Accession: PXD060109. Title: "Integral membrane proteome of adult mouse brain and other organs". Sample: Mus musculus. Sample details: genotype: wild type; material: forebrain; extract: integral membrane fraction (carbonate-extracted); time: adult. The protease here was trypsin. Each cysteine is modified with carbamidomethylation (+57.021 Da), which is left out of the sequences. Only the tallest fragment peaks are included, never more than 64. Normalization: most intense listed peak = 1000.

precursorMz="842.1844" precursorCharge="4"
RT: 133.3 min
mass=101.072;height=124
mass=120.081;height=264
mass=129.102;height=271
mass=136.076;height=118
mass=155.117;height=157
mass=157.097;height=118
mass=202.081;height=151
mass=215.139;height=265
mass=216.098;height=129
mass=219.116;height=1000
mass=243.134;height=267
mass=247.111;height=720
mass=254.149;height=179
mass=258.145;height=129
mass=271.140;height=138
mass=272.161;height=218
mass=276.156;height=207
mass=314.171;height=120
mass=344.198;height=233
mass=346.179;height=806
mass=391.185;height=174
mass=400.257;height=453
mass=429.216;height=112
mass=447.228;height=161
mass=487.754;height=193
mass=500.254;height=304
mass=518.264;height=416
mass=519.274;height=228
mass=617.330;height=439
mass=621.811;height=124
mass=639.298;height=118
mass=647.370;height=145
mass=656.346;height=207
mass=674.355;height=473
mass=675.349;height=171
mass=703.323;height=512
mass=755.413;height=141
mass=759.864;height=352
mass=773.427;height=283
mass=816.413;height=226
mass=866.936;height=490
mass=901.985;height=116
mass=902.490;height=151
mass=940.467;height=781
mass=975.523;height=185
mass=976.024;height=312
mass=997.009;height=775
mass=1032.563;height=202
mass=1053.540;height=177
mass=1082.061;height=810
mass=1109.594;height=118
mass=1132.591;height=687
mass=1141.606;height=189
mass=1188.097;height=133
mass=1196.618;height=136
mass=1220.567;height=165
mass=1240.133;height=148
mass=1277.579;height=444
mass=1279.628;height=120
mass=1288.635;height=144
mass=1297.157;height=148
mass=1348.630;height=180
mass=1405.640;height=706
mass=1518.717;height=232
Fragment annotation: a(2)+ 219.116; y(20)++ 1082.061; b(3)+ 346.179; y(17)++ 940.467; y(18)++ 997.009; b(2)+ 247.111; y(13)+ 1405.640; y(21)++ 1132.591; y(13)++ 703.323; y(16)++ 866.936; b(7)+ 674.355; y(11)+ 1277.579; b(6)+ 617.330; b(5)+ 518.264; y(14)++ 759.864; b(5)-H2O+ 500.254; b(8)+ 773.427; y(1)-H2O+ 129.102; int. TL 215.139; Imm-F 120.081; y(14)+ 1518.717; y(4)+ 519.274; y(15)++ 816.413; int. VTA 272.161; b(7)-H2O+ 656.346; y(2)+ 276.156; y(12)+ 1348.630; int. VTA-H2O 254.149; y(19)++ 1053.540; y(3)+ 391.185; y(10)+ 1220.567; b(4)+ 447.228; int. NS 202.081; y(23)++ 1240.133; y(24)++ 1297.157; y(5)+ 647.370; y(24)-NH3++ 1288.635; b(8)-H2O+ 755.413; int. GVN 271.140; y(22)++ 1196.618; y(22)-NH3++ 1188.097; y(2)-H2O+ 258.145; int. SQ 216.098; Imm-Q 101.072; int. VG 157.097; y(11)++ 639.298; b(4)-H2O+ 429.216
Best candidate: M(ox)VVTAVGVNSQTGIIFTLLGAGGEEEEKKDEK
Match probability: 0.99
PTMs: oxidation on M1; Chemical formula: C145H241N37O52S; Theoretical neutral mass: 3364.7072 Da; Error: +0.4 ppm; Share of listed intensity explained: 82%; Bonds covered: 25 of 31; Species: Mus musculus; Observed mass: 3364.708 Da; Order taken from the database: M1-V2, G23-E27, E31-K32